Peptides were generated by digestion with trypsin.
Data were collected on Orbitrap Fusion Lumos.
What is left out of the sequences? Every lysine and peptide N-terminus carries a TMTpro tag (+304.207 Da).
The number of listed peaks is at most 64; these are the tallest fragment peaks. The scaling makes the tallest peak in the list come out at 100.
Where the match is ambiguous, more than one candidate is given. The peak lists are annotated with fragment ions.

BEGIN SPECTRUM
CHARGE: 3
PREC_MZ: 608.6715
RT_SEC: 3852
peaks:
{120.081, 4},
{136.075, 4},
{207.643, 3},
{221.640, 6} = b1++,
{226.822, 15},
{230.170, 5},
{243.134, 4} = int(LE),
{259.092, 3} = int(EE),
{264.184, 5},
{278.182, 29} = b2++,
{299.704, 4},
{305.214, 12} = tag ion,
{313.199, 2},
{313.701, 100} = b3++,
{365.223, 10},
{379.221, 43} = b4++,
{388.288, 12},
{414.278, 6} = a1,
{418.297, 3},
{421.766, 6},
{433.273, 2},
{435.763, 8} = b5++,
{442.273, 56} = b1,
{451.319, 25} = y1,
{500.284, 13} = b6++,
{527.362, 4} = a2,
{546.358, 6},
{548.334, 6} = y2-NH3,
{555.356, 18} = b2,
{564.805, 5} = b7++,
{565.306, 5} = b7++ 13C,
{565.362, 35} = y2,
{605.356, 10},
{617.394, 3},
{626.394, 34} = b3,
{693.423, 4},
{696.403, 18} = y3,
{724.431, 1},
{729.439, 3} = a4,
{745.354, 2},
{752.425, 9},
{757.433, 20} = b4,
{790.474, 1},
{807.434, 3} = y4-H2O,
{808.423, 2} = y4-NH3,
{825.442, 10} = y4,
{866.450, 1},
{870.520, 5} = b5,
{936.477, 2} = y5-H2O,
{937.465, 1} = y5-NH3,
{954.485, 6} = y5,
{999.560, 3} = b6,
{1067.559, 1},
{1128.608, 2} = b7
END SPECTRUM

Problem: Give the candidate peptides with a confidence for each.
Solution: HIAMLEEMNK 0.99

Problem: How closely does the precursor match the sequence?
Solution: The expected m/z is 608.6716, making the error -0.2 ppm.

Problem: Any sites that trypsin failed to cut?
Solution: It has none.

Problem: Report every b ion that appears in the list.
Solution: b1, b2, b3, b4, b5, b6 and b7.

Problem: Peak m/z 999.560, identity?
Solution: m/z: 999.560 | Ion: b6 | Description: the first 6 residues (HIAMLE), charge 1+